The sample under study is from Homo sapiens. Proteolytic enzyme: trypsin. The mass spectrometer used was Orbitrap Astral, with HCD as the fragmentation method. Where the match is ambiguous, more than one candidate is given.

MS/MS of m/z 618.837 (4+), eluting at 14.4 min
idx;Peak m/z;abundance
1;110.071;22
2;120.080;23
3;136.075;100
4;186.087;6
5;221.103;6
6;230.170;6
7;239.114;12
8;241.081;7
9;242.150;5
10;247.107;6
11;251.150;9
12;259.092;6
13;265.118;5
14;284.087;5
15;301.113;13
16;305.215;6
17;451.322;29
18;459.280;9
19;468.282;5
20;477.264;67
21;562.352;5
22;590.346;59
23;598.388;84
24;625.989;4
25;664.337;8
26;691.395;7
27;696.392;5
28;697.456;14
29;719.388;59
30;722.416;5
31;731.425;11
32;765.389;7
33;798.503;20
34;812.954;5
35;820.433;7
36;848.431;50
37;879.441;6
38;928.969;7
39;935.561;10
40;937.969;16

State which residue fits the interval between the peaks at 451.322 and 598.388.
Subtraction gives 147.066, which matches the residue mass of phenylalanine (F) (147.068).

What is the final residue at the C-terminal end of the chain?
K = lysine.

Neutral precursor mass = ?
Result 2471.319 Da; calc: (m/z − 1.00728) × 4.

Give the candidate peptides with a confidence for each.
[TMTpro]-GDLEEYGQDLLHTVFK[TMTpro]
Estimated probability: 0.99
Next best: -

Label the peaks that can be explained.
451.322 = y1; 598.388 = y2; 697.456 = y3; 798.503 = y4; 935.561 = y5; 468.282 = y5^2; 731.425 = y10^2; 812.954 = y11^2; 477.264 = b2; 590.346 = b3; 719.388 = b4; 848.431 = b5; 937.969 = b14^2; 459.280 = y5-H2O^2; 722.416 = y10-H2O^2; 879.441 = b13-H2O^2; 928.969 = b14-H2O^2; 562.352 = a3; 691.395 = a4; 820.433 = a5; 186.087 = int. GQ; 221.103 = int. HT-H2O; 239.114 = int. HT; 241.081 = int. EE-H2O; 251.150 = int. LH; 259.092 = int. EE; 301.113 = int. GQD; 110.071 = immonium H; 120.080 = immonium F; 136.075 = immonium Y; 305.215 = cleaved tag

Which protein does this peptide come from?
Nicotinamide phosphoribosyltransferase (NAMPT, P43490), residues 448 to 463.

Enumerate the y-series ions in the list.
y1, y2, y3, y4, y5, y10 and y11.